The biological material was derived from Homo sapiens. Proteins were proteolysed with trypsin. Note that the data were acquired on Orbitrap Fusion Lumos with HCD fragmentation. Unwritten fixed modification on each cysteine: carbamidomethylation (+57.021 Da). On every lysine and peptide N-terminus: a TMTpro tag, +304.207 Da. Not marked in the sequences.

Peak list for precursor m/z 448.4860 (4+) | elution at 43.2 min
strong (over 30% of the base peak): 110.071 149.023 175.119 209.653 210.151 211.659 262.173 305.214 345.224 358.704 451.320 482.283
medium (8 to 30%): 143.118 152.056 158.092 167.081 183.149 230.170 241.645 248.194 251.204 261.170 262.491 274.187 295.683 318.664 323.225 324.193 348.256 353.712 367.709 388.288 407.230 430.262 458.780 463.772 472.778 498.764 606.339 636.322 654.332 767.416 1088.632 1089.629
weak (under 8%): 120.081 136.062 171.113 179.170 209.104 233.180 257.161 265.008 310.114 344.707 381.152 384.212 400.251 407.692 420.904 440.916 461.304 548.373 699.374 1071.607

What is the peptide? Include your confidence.
1. ERGS(+79.97)PLLGDHAVR (0.99)

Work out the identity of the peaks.
mz,ion
305.214,intact tag
110.071,Imm-H
345.224,y3
358.704,b4-H3PO4++
175.119,y1
482.283,y4
654.332,y6
274.187,y2
767.416,y7
295.683,b2++
407.230,b5-H3PO4++
241.645,y4++
606.339,b9-H3PO4++
463.772,b6-H3PO4++
158.092,y1-NH3
324.193,b3++
318.664,y6-H2O++
636.322,y6-H2O
310.114,internal GDH
384.212,y7++
257.161,y2-NH3
407.692,b4++
381.152,internal GDHA

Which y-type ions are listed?
y1, y2, y3, y4, y6 and y7.